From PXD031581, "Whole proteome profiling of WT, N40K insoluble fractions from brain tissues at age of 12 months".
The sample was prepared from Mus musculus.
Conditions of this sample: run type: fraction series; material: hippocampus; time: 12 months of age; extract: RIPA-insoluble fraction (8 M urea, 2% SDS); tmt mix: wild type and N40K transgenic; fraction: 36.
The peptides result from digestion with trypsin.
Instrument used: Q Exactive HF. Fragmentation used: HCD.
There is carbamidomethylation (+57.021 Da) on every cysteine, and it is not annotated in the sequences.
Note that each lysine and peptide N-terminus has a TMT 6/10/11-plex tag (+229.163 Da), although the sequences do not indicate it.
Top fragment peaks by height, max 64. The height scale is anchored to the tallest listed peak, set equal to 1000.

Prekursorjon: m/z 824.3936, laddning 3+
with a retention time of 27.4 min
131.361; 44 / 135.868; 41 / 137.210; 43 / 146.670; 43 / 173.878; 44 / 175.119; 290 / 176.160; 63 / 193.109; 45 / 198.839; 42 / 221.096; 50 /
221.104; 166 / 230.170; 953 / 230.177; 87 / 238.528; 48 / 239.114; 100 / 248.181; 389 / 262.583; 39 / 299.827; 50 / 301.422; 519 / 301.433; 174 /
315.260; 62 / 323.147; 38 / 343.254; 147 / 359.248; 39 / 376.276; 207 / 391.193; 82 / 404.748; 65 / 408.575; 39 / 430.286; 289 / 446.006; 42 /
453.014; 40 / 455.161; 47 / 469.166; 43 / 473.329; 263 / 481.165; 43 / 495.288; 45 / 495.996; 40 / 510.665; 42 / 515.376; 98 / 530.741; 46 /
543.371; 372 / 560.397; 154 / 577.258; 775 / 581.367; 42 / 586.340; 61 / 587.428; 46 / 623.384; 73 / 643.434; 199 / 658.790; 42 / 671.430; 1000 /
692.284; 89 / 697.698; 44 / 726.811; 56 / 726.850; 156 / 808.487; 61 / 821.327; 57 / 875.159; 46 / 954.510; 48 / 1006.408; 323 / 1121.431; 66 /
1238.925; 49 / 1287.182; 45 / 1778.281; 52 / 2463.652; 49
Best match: LSLQHTQQNADGQEDGESER [0.99]
Modifications: only the fixed ones
Calculated monoisotopic mass: 2470.1523 Da
Error: +2.7 ppm
Bond coverage: 12 of 19
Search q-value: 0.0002
Measured neutral mass: 2470.159 Da
Residues the ladder does not order: T6-A10, G12-Q13, G16-E17, S18-E19
Peak annotations:
175.119  y1+
221.104  internal HT-H2O
230.170  intact tag
239.114  internal HT
315.260  a1+
343.254  b1+
391.193  y3+
404.748  b5++
430.286  b2+
515.376  a3+
543.371  b3+
577.258  y5+
643.434  a4+
671.430  b4+
692.284  y6+
808.487  b5+
821.327  y7+
1006.408  y9+
1121.431  y10+